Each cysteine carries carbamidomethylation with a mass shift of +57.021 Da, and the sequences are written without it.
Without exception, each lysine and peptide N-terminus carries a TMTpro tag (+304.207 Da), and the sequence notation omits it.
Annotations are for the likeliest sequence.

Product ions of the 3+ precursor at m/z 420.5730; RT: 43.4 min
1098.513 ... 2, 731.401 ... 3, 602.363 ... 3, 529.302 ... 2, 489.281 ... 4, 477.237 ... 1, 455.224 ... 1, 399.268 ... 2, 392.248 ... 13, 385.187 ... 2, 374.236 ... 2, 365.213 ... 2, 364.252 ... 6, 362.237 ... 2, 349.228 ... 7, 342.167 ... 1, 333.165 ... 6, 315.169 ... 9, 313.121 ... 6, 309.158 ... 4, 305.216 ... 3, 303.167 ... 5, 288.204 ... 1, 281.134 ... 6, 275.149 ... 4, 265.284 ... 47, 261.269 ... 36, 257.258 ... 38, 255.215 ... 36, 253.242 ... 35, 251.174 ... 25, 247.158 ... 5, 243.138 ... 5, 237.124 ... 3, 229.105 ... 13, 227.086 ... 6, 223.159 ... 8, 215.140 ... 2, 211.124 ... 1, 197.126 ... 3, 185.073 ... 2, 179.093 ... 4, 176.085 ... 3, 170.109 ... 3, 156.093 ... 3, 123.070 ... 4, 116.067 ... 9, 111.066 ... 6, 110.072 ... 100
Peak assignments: 110.072 is Imm-H; 288.204 is y2; 305.216 is whole tag; 315.169 is internal LSN; 364.252 is a1; 392.248 is b1; 489.281 is y4; 529.302 is b2; 602.363 is y5; 731.401 is y6
Putative peptide: SHELSNLR (confidence 0.98)
PTMs: only the fixed ones
Monoisotopic mass: 1258.6954 Da
Error: +1.4 ppm
Bonds covered: 5 of 7
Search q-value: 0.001
Observed mass: 1258.697 Da
Residues the ladder does not order: S5-N6, L7-R8

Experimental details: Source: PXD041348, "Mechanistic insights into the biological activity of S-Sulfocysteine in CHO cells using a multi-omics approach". Sampled organism(s): Cricetulus griseus. Recorded for this sample: run type: fraction series; strain: CHO-K1 GS; material: cells; extract: tryptic peptides, high pH reversed-phase fraction; fraction: fraction 2. The sample was digested using trypsin. Measured on timsTOF Pro.